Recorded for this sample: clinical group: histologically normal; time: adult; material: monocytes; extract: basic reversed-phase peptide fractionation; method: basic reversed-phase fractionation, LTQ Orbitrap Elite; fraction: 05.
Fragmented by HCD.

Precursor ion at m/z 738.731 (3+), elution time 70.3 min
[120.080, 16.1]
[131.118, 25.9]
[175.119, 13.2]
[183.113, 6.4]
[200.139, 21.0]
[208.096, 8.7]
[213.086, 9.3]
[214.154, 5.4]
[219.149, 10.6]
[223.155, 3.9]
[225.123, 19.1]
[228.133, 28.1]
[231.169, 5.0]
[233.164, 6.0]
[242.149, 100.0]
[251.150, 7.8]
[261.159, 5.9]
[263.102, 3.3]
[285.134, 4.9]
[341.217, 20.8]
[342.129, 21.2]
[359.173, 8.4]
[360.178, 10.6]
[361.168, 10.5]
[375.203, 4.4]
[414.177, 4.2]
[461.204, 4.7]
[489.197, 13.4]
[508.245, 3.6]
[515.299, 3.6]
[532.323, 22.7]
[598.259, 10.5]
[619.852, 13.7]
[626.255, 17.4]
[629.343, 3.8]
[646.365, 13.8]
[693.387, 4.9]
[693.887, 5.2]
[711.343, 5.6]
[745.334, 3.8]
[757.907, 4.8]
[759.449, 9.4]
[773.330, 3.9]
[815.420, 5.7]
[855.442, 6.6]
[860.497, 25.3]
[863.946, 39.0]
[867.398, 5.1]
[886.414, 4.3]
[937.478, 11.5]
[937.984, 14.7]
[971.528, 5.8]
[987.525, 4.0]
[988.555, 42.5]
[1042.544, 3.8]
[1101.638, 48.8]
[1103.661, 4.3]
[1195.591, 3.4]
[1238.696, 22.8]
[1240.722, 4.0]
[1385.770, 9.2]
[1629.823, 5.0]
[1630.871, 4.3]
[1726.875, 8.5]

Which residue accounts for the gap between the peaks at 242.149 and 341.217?
Observed 99.068, residue mass 99.068, matched to valine (V).

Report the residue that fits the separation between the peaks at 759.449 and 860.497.
Gap: 101.048 | Match: threonine (T) | Residue mass: 101.048

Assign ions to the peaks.
175.12: y1, 532.32: y4, 646.37: y5, 759.45: y6, 860.50: y7, 988.56: y8, 1101.64: y9, 1238.70: y10, 619.85: y10(2+), 1385.77: y11, 693.39: y11(2+), 757.91: y12(2+), 1629.82: y13, 815.42: y13(2+), 1726.88: y14, 863.95: y14(2+), 937.48: y15(2+), 242.15: b2, 341.22: b3, 515.30: y4-NH3, 629.34: y5-NH3, 971.53: y8-NH3, 225.12: b2-NH3, 214.15: a2, 200.14: internal QV-CO, 213.09: internal PD, 223.16: internal HL-CO, 228.13: internal QV, 233.16: internal FL-CO, 251.15: internal HL, 261.16: internal FL, 285.13: internal FH, 342.13: internal PDE, 359.17: internal NPF, 375.20: internal QVF, 414.18: internal EFH, 489.20: internal FPDE, 626.26: internal PDEFH, 120.08: immonium F, 693.89: y11(2+) isotope, 937.98: y15(2+) isotope

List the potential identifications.
IQVFPDEFHLQTLNPFLR
Estimated confidence: high, 99%
Competing matches: n/a

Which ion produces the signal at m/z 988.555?
What appears at m/z 988.555 is y8, namely the last 8 residues (QTLNPFLR), charge 1+.

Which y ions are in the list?
y1, y4, y5, y6, y7, y8, y9, y10, y11, y12, y13, y14 and y15.

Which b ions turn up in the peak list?
b2 and b3.